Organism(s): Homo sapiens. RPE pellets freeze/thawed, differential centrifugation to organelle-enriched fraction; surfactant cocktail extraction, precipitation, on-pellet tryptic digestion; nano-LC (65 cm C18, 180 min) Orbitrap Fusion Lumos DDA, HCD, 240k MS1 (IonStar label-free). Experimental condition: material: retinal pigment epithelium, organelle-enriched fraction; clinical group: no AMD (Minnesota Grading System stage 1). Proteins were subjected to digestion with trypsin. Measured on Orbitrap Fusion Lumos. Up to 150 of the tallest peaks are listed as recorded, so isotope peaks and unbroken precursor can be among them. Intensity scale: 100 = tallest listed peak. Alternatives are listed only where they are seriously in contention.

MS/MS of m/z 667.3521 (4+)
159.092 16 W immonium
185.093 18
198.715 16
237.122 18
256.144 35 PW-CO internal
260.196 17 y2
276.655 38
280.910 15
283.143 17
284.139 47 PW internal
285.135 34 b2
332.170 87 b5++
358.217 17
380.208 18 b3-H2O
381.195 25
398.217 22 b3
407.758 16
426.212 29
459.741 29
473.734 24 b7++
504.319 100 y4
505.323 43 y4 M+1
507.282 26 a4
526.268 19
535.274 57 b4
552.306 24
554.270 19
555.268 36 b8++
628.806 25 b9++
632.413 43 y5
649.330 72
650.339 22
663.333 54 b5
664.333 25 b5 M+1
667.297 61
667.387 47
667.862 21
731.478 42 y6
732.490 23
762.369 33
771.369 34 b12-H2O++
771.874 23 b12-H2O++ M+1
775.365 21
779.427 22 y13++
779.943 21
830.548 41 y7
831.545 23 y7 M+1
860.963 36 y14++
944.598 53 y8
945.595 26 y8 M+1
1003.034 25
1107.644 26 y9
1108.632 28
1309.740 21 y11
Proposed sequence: HFIHQPWYFTTTYNVVKPFLK 99%
PTMs: none
Theoretical neutral mass: 2665.3846 Da
Precursor error: -2.0 ppm
Matched intensity: 61%
Cleavages seen: 15 of 20
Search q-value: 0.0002
Source protein: Retinaldehyde-binding protein 1 (RLBP1, P12271)
Protein positions: 239-259
Organism: Homo sapiens
Neutral mass: 2665.379 Da
Peptide ends: one end was not made by the enzyme